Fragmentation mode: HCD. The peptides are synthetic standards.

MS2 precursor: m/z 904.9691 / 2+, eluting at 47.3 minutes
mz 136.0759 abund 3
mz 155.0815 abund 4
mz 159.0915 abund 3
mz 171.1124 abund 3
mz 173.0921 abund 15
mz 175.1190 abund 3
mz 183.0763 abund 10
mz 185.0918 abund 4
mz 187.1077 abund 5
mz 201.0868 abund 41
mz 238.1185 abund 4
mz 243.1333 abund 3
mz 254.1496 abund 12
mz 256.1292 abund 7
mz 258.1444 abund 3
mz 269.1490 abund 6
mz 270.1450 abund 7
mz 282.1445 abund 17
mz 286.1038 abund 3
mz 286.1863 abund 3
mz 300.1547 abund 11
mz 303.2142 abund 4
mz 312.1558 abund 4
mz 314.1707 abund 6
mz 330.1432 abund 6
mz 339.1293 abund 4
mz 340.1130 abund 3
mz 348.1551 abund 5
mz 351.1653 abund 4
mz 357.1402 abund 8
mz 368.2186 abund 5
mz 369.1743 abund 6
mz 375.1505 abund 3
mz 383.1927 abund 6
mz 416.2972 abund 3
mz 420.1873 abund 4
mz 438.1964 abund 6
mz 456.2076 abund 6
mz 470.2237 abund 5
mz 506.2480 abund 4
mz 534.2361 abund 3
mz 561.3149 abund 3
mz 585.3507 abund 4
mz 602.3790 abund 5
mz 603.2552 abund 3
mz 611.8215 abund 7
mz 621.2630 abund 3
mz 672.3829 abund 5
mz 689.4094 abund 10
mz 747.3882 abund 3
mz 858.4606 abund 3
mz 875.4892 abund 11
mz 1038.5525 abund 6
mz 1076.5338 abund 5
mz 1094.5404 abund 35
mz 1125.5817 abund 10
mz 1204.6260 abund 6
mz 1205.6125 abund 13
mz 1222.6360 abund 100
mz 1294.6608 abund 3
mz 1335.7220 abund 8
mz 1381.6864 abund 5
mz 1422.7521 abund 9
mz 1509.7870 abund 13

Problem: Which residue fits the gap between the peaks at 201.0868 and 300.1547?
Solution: Gap: 99.0679 | Match: valine (V) | Residue mass: 99.0684

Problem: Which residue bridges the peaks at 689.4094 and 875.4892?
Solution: The distance between the peaks is 186.0798, which fits the residue mass of tryptophan (W), 186.0793.

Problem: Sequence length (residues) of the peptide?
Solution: It contains 15 residues.

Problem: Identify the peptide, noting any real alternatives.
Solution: EAVSSLPSYWSWLRK
Confidence: 99%

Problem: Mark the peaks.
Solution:
303.2142 → y2
416.2972 → y3
602.3790 → y4
689.4094 → y5
875.4892 → y6
1038.5525 → y7
1125.5817 → y8
1222.6360 → y9
611.8215 → y9(2+)
1335.7220 → y10
1422.7521 → y11
1509.7870 → y12
201.0868 → b2
300.1547 → b3
286.1863 → y2-NH3
585.3507 → y4-NH3
672.3829 → y5-NH3
858.4606 → y6-NH3
1204.6260 → y9-H2O
1205.6125 → y9-NH3
183.0763 → b2-H2O
282.1445 → b3-H2O
369.1743 → b4-H2O
456.2076 → b5-H2O
173.0921 → a2
171.1124 → int AV
185.0918 → int PS
187.1077 → int VS
258.1444 → int AVS
330.1432 → int PSY-H2O
348.1551 → int PSY
534.2361 → int PSYW
621.2630 → int PSYWS
136.0759 → immonium Y
159.0915 → immonium W

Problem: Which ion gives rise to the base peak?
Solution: The ion y9 gives the peak at m/z 1222.6360; it corresponds to the last 9 residues (PSYWSWLRK), charge 1+.

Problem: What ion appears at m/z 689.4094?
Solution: The peak at m/z 689.4094 is assigned to y5, which represents the last 5 residues (SWLRK), charge 1+.